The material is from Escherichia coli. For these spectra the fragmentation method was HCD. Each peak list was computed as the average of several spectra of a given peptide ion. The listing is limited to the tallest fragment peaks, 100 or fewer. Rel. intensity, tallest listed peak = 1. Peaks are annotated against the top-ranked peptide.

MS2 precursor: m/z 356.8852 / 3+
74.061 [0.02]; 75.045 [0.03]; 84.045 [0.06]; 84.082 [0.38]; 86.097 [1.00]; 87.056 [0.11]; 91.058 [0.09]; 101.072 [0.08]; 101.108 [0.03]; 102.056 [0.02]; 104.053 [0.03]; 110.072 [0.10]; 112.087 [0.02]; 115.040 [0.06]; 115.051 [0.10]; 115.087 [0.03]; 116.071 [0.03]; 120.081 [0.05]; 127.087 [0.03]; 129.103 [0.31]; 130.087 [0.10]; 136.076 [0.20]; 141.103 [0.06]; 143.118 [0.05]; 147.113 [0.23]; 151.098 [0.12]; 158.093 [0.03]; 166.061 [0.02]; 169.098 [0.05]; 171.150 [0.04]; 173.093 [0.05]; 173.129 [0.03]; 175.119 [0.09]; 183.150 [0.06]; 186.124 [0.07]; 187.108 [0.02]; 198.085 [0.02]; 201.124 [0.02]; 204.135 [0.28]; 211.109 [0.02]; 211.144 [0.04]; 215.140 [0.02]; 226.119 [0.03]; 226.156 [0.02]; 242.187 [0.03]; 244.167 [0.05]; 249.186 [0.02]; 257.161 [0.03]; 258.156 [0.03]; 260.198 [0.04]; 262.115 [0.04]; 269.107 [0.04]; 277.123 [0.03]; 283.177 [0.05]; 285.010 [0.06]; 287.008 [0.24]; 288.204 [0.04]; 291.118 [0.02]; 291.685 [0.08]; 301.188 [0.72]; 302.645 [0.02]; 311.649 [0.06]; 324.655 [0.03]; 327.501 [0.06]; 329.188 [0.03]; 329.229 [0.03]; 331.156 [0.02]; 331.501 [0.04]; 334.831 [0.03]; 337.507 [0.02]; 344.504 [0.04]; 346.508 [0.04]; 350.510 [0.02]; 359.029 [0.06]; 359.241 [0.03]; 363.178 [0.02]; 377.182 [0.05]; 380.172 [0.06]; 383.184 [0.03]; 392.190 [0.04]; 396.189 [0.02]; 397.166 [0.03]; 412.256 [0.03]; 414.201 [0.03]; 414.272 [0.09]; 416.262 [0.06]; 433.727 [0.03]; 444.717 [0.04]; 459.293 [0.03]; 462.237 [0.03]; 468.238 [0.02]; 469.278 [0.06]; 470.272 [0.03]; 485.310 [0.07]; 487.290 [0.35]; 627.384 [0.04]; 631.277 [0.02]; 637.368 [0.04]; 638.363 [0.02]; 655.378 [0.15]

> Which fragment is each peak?
147.113 y_1
74.061 y_1++
204.135 y_2
301.188 y_3
151.098 y_3++
414.272 y_4
485.310 y_5
291.685 y_6++
242.187 b_2
487.290 b_5
655.378 b_7
129.103 y_1-H2O
130.087 y_1-NH3
186.124 y_2-H2O
187.108 y_2-NH3
283.177 y_3-H2O
412.256 b_4-H2O
469.278 b_5-H2O
637.368 b_7-H2O
101.108 a_1
459.293 a_5
627.384 a_7
141.103 int(PA-CO)
169.098 int(PA)
183.150 int(LP-CO)
211.144 int(LP)
215.140 int(LT)
226.119 int(GPA)
84.082 imm(K-NH3)
86.097 imm(L/I)
638.363 b_7-H2O isotope

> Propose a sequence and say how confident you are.
KLTSGPALPGK (confidence 0.99)

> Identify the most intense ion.
The peak at m/z 86.097 is imm(L/I): the immonium ion of leucine or isoleucine.